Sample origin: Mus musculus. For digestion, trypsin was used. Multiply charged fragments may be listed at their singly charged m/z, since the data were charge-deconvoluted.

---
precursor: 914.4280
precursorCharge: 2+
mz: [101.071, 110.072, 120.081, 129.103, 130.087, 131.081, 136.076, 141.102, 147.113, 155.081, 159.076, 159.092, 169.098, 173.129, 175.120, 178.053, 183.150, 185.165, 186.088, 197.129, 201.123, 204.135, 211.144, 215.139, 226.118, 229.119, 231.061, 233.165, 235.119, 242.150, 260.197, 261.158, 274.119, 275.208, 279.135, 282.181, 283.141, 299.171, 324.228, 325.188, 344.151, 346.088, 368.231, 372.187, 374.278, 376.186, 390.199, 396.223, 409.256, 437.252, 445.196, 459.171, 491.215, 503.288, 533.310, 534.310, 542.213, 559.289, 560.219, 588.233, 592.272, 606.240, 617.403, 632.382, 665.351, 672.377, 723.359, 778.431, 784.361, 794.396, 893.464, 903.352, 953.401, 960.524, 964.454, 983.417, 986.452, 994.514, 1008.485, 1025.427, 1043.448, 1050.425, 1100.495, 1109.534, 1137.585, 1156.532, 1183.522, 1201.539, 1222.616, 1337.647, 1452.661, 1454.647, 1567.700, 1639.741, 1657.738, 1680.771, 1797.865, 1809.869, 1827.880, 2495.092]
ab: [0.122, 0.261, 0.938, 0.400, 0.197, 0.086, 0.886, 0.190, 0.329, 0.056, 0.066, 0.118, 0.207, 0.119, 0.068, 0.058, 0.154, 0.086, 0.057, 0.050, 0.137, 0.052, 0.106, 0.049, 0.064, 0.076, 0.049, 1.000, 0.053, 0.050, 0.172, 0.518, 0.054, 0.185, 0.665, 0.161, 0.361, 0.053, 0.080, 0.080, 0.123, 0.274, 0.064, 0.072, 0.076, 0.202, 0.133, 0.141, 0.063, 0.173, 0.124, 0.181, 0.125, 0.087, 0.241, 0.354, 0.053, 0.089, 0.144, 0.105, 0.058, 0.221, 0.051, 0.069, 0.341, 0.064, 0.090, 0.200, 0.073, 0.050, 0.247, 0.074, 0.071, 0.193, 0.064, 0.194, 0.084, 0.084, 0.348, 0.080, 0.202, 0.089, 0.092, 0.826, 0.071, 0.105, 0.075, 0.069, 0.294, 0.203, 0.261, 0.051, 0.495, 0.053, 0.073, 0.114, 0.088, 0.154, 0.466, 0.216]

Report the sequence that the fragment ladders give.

The precursor's neutral mass is 1826.841 Da, given m/z 914.4280 and charge 2+.

y-ion ladder, read starting at the C-terminus, from H2O plus a proton (19.018):
y1 147.113: +128.095 = K
y2 275.208: +128.095 = K
y3 374.278: +99.070 = V
y4 534.310: +160.032 = C(+57.02)
y5 665.351: +131.041 = M
y6 778.431: +113.080 = L/I
y7 893.464: +115.033 = D
y8 1008.485: +115.021 = D
y9 1109.534: +101.049 = T
y10 1222.616: +113.082 = L/I
y11 1337.647: +115.031 = D
y12 1452.661: +115.014 = D
y13 1567.700: +115.039 = D
y14 1680.771: +113.071 = L/I
Between the last y ion and the whole peptide (MH+): 147.08 = F

b series (read from the N-terminus; start 1.007, a proton):
b2 261.158: +260.151 = a gap that may be F + L/I (this step gives no order)
b3 376.186: +115.028 = D
b4 491.215: +115.029 = D
b5 606.240: +115.025 = D
b(n) 1050.425: +444.185 = residues not identified by this step

Record: peptide FLDDDLTDDIMC[Carbamidomethyl]VKK, matched; mass 1826.843 Da, calculated. Telling L from I takes more than these masses.

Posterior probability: 99%
Peak labels:
233.17,a2+
120.08,imm F
1109.53,y9+
261.16,b2+
1567.70,y13+
129.10,y1-H2O+
534.31,y4+
1008.49,y8+
665.35,y5+
147.11,y1+
1222.62,y10+
346.09,internal DDD
1452.66,y12+
893.46,y7+
606.24,b5+
1337.65,y11+
376.19,b3+
778.43,y6+
130.09,y1-NH3+
275.21,y2+
459.17,internal LDDD
201.12,internal LD-CO
491.22,b4+
445.20,internal DDLT
1680.77,y14+
588.23,b5-H2O+
1050.43,b9+
374.28,y3+
229.12,internal LD
784.36,y13++
197.13,internal LT-H2O
231.06,internal DD
215.14,internal LT